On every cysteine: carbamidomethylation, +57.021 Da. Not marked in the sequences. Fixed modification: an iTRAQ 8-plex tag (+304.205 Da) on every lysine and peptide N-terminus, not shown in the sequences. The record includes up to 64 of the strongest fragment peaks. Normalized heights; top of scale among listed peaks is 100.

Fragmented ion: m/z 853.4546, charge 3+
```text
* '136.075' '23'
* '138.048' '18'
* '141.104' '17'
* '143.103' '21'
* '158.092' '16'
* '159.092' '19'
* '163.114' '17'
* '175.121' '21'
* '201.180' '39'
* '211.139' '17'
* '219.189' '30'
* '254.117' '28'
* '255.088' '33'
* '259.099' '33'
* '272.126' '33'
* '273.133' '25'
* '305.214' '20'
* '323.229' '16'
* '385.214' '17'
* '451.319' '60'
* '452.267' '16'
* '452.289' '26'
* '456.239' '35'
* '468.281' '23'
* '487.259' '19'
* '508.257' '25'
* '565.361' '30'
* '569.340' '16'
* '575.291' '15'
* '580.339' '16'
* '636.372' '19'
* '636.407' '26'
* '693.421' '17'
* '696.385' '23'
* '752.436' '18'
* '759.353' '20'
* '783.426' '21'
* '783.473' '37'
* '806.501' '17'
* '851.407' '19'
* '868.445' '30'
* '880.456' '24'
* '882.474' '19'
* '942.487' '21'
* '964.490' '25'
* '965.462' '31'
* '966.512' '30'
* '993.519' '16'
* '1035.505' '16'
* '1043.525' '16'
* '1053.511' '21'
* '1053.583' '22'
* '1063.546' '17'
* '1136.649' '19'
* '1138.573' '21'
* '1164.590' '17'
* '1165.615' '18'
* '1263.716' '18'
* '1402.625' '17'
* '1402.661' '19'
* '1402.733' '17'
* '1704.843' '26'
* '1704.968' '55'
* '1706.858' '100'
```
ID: YGVGADVSPLMTVLNYSQPSR (confidence 90%)
Elemental formula: C106[13C]7H180N29[15N]O35S
Error: +10.4 ppm
Bonds covered: 10 of 20
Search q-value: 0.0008
Neutral mass: 2557.342 Da
What each peak is:
m/z 136.075: imm(Y)
m/z 158.092: y1-NH3
m/z 175.121: y1
m/z 305.214: whole tag
m/z 468.281: b1
m/z 487.259: y4
m/z 752.436: b5
m/z 851.407: y7
m/z 964.490: y8
m/z 966.512: b7
m/z 1063.546: y9
m/z 1164.590: y10
m/z 1263.716: b10

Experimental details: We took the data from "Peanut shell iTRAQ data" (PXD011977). Species of origin: Arachis hypogaea. Conditions of this sample: run type: fraction series; material: shell; extract: high-pH reversed-phase peptide fraction; itraq channels: mixed treatment conditions. Protease: trypsin. Source instrument: TripleTOF 5600.